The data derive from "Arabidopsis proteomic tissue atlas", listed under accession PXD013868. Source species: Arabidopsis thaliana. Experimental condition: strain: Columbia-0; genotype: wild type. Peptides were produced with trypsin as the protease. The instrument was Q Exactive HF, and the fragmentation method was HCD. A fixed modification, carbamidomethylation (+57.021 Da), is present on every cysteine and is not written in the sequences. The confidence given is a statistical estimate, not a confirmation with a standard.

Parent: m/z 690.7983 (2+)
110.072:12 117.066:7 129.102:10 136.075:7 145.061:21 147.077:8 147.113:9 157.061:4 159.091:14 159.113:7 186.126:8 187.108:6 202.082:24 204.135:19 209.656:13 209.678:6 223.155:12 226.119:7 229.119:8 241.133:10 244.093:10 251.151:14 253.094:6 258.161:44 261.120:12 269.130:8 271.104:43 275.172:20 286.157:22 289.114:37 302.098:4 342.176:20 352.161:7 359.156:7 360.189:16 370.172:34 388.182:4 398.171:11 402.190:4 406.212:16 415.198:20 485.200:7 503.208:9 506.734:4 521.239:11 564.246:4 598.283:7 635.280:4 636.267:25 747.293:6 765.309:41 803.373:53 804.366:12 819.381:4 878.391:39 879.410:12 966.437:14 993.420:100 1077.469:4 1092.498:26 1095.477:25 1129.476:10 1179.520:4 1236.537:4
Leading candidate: SGGSVDLEDDMAGK
Assignment confidence: firm, 99%
PTMs: none; Elemental formula: C54H89N15O25S; Monoisotopic mass: 1379.5875 Da; Error: -3.9 ppm; Backbone bonds with an ion: 12 of 13; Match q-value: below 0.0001; Order not fixed by the main ion series: S1-G2
Fragment assignments:
110.072 12 ?
117.066 7 a2
129.102 10 y1-H2O
136.075 7 ?
145.061 21 b2
147.077 8 ?
147.113 9 y1
157.061 4 ?
159.091 14 ?
159.113 7 ?
186.126 8 ?
187.108 6 y2-NH3
202.082 24 b3
204.135 19 y2
209.656 13 ?
209.678 6 ?
223.155 12 ?
226.119 7 ?
229.119 8 internal DL
241.133 10 ?
244.093 10 ?
251.151 14 ?
253.094 6 ?
258.161 44 ?
261.120 12 a4
269.130 8 ?
271.104 43 b4-H2O
275.172 20 y3
286.157 22 ?
289.114 37 b4
302.098 4 ?
342.176 20 ?
352.161 7 ?
359.156 7 internal GSVD
360.189 16 a5
370.172 34 b5-H2O
388.182 4 b5
398.171 11 ?
402.190 4 ?
406.212 16 y4
415.198 20 ?
485.200 7 b6-H2O
503.208 9 b6
506.734 4 ?
521.239 11 y5
564.246 4 ?
598.283 7 b7-H2O
635.280 4 ?
636.267 25 y6
747.293 6 y7-H2O
765.309 41 y7
803.373 53 ?
804.366 12 ?
819.381 4 ?
878.391 39 y8
879.410 12 ?
966.437 14 ?
993.420 100 y9
1077.469 4 ?
1092.498 26 ?
1095.477 25 ?
1129.476 10 ?
1179.520 4 y11
1236.537 4 y12